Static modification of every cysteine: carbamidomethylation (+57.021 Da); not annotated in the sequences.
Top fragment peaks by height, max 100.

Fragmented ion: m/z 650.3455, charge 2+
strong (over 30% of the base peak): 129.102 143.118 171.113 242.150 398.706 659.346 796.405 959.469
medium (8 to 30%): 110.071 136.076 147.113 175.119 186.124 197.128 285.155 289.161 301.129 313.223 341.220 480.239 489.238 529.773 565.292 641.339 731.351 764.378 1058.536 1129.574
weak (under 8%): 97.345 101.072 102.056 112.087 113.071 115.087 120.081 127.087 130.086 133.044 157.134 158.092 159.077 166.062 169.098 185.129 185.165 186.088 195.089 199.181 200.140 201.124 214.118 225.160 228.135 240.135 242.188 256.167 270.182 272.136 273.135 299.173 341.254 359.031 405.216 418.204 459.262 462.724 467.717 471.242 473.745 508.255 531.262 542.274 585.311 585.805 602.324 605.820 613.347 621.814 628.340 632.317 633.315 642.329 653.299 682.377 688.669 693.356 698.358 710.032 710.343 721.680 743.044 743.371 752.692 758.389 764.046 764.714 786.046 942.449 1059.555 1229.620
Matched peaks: 175.119 [y1], 289.161 [y2], 418.204 [y3], 489.238 [y4], 602.324 [y5], 659.346 [y6], 796.405 [y7], 398.706 [y7^2], 959.469 [y8], 480.239 [y8^2], 1058.536 [y9], 529.773 [y9^2], 1129.574 [y10], 565.292 [y10^2], 171.113 [b2], 242.150 [b3], 341.220 [b4], 641.339 [b6], 698.358 [b7], 158.092 [y1-NH3], 272.136 [y2-NH3], 942.449 [y8-NH3], 605.820 [y11-H2O^2], 143.118 [a2], 313.223 [a4], 613.347 [a6], 157.134 [internal LA-CO], 185.129 [internal LA], 195.089 [internal HG], 270.182 [internal VAV], 273.135 [internal YH-CO], 301.129 [internal YH], 102.056 [imm(E)], 110.071 [imm(H)], 112.087 [imm(R-NH3)], 136.076 [imm(Y)]
Interpretation: AVAVYHGLAENR
Probability correct: 0.99
PTMs: none | Elemental formula: C57H90N18O17 | Monoisotopic mass: 1298.6731 Da | Backbone bonds with an ion: 10 of 11 | Order not fixed by the main ion series: A1-V2

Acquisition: This sample is of Moorella thermoacetica ATCC 39073 origin. The study asks how sporulation temperature affects the structure and protein composition of Moorella thermoacetica spores. Spores were produced at the optimal (55 °C) or low-limit (45 °C) temperature, and total spore protein extracts were compared by label-free shotgun proteomics on three biological replicates per temperature. Recorded for this sample: strain: ATCC 39073; material: spores; treatment: sporulation at 55 °C; medium: meat liver agar; extract: total spore protein extract. Enzyme: trypsin. Acquired on Exactive Plus with HCD.